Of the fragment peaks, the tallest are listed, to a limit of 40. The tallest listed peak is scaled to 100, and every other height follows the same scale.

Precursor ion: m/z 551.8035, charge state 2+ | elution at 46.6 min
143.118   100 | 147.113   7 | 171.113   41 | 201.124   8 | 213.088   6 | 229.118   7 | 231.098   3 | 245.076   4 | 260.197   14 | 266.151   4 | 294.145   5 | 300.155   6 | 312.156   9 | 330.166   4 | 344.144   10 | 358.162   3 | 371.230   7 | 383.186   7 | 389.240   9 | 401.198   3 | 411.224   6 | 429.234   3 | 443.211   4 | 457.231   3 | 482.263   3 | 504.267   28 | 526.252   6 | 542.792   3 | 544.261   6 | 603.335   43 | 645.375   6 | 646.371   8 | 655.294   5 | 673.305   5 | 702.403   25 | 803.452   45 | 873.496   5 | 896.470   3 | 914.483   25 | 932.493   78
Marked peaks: 143.118 is a2; 147.113 is y1; 171.113 is b2; 201.124 is internal-TV; 213.088 is internal-ET-H2O; 229.118 is internal-VE; 231.098 is internal-ET; 245.076 is internal-DE; 260.197 is y2; 300.155 is b3; 312.156 is internal-VET-H2O; 330.166 is internal-VET; 344.144 is internal-VDE; 358.162 is internal-DEI; 371.230 is y3-H2O; 389.240 is y3; 429.234 is internal-VETV; 443.211 is internal-VVDE; 457.231 is internal-VDEI; 482.263 is b5-H2O; 504.267 is y4; 542.792 is precursor-H2O++; 603.335 is y5; 702.403 is y6; 803.452 is y7; 914.483 is y8-H2O; 932.493 is y8
Best match: AVETVVDEIK
P(correct): 0.99
Calculated mass: 1101.5918 Da; Error: +0.6 ppm; Explained intensity: 88%; Bonds covered: 8 of 9; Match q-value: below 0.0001; Neutral mass: 1101.592 Da

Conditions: The biological source of the sample is Moorella thermoacetica ATCC 39073. Recorded for this sample: strain: ATCC 39073. The protease used was trypsin. Instrument = Orbitrap Fusion Lumos; fragmentation = HCD.